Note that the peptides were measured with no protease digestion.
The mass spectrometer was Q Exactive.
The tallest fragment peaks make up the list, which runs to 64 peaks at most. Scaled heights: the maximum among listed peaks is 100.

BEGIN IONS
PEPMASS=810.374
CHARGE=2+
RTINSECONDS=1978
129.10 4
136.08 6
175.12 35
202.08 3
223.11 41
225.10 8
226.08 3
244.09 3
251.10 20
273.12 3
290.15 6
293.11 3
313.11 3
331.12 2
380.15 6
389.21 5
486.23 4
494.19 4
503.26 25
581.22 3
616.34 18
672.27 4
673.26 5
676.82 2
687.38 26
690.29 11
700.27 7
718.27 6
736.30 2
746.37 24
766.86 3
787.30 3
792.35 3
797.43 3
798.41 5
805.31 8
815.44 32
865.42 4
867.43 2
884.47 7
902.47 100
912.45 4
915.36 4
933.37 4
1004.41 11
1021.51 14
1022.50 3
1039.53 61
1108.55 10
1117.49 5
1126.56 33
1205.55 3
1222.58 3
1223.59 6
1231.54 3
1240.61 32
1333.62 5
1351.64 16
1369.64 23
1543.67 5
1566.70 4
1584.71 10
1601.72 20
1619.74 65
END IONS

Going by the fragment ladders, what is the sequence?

Precursor: m/z 810.374; charge: 2+; neutral mass: 1618.733 Da.

y series from the C-terminal end, starting value H2O + H+ (19.018):
y1 175.12: +156.10 = R
y2 290.15: +115.03 = D
y3 389.21: +99.06 = V
y4 503.26: +114.05 = N
y5 616.34: +113.08 = L/I
y6 687.38: +71.04 = A
y7 815.44: +128.06 = Q
y8 902.47: +87.03 = S
y9 1039.53: +137.06 = H
y10 1126.56: +87.03 = S
y11 1240.61: +114.05 = N
y12 1369.64: +129.03 = E
The whole peptide (MH+) lies 250.10 above the last y ion, matching possibly S + Y

With a proton (1.007) as the starting point, the b ladder from the N-terminus reads:
b2 251.10: +250.09 = possibly C + F, or S + Y
b3 380.15: +129.05 = E
b4 494.19: +114.04 = N
b5 581.22: +87.03 = S
b6 718.27: +137.05 = H
b7 805.31: +87.04 = S
b8 933.37: +128.06 = Q
b9 1004.41: +71.04 = A
b10 1117.49: +113.08 = L/I
b11 1231.54: +114.05 = N
Taking water and the last b ion from MH+ leaves 370.19 = a gap (residues unknown)

The steps fix [250.09]ENSHSQALNVDR, where a mass stands for residues that they leave open. Each L may be isoleucine.

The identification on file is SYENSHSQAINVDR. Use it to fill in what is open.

250.09: SY, 250.095 by calculation
The whole peptide comes to 1618.734 Da, against 1618.733 measured.

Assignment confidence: 99%
Peak identities:
175.12 y1+
290.15 y2+
389.21 y3+
503.26 y4+
616.34 y5+
687.38 y6+
815.44 y7+
902.47 y8+
1039.53 y9+
1126.56 y10+
1240.61 y11+
1369.64 y12+
766.86 y13++
251.10 b2+
380.15 b3+
494.19 b4+
581.22 b5+
718.27 b6+
805.31 b7+
933.37 b8+
1004.41 b9+
1117.49 b10+
1231.54 b11+
273.12 y2-NH3+
486.23 y4-NH3+
797.43 y7-H2O+
798.41 y7-NH3+
884.47 y8-H2O+
1021.51 y9-H2O+
1022.50 y9-NH3+
1108.55 y10-H2O+
1222.58 y11-H2O+
1223.59 y11-NH3+
1351.64 y12-H2O+
676.82 y12-NH3++
700.27 b6-H2O+
787.30 b7-H2O+
915.36 b8-H2O+
223.11 a2+
690.29 a6+
1619.74 prec+
202.08 internal-NS
225.10 internal-SH
226.08 internal-EN-H2O
244.09 internal-EN
293.11 internal-YE
313.11 internal-ENS-H2O
331.12 internal-ENS
136.08 imm. Y